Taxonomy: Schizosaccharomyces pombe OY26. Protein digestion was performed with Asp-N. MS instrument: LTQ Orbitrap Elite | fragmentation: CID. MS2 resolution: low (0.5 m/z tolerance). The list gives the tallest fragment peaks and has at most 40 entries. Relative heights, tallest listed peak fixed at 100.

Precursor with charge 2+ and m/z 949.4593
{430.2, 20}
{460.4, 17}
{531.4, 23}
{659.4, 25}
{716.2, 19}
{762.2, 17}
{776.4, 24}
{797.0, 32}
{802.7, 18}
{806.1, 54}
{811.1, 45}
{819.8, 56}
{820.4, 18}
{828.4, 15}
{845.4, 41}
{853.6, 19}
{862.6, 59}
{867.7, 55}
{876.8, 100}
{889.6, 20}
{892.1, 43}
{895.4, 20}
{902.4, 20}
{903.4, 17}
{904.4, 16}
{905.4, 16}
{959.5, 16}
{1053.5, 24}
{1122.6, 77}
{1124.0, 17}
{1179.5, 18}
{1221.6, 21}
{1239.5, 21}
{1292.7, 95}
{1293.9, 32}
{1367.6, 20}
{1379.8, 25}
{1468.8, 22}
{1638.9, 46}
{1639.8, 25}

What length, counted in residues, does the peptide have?
17 residues.

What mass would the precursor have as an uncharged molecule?
1896.904 Da, obtained as 2 × (m/z − 1.00728).

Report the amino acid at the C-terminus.
The residue is glutamine (Q).

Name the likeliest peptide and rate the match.
DKWTKGEGGYGISC[+57.0215]VIQ (prob. 99%)

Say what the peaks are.
430.2 (b3+), 531.4 (b4+), 659.4 (b5+), 716.2 (b6+), 776.4 (y7+), 819.8 (b15++), 828.4 (b7-NH3+), 845.4 (b7+), 876.8 (b16++), 892.1 (y16++), 902.4 (b8+), 959.5 (b9+), 1053.5 (y10+), 1122.6 (b10+), 1179.5 (b11+), 1221.6 (y12-H2O+), 1239.5 (y12+), 1292.7 (b12+), 1293.9 (b12+ 13C), 1367.6 (y13+), 1379.8 (b13+), 1468.8 (y14+), 1638.9 (b15+), 1639.8 (b15+ 13C)

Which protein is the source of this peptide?
Probable oxygen-dependent coproporphyrinogen-III oxidase (hem13, Q9UTE2), residues 39 to 55.